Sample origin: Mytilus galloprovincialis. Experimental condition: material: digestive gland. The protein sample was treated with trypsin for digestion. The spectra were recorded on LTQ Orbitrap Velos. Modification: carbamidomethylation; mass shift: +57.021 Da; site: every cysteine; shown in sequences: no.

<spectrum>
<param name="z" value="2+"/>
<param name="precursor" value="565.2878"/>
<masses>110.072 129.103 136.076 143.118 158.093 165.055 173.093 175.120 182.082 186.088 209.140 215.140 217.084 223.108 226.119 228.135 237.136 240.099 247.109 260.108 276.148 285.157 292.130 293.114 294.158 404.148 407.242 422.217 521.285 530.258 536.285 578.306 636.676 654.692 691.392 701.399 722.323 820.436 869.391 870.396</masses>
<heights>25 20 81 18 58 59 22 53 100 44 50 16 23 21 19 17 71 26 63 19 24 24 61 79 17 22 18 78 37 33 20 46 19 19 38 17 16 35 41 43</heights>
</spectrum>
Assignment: NAVHVGLEQY (99%)
Modified residues: none
Molecular formula: C50H76N14O16
Explained intensity: 58%
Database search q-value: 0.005
Organism: Mytilus galloprovincialis
Observed mass: 1128.561 Da
Cleavage: one end was not made by the enzyme
Matched peaks: y(1)+ at 182.082 | immonium Y at 136.076 | y(2)-NH3+ at 293.114 | b(4)+ at 422.217 | internal VH at 237.136 | y(2)-H2O+ at 292.130 | a(2)+ at 158.093 | internal VH-CO at 209.140 | b(6)+ at 578.306 | b(2)+ at 186.088 | b(7)+ at 691.392 | b(5)+ at 521.285 | b(8)+ at 820.436 | immonium H at 110.072 | b(3)+ at 285.157 | internal AVHV at 407.242 | internal HVG at 294.158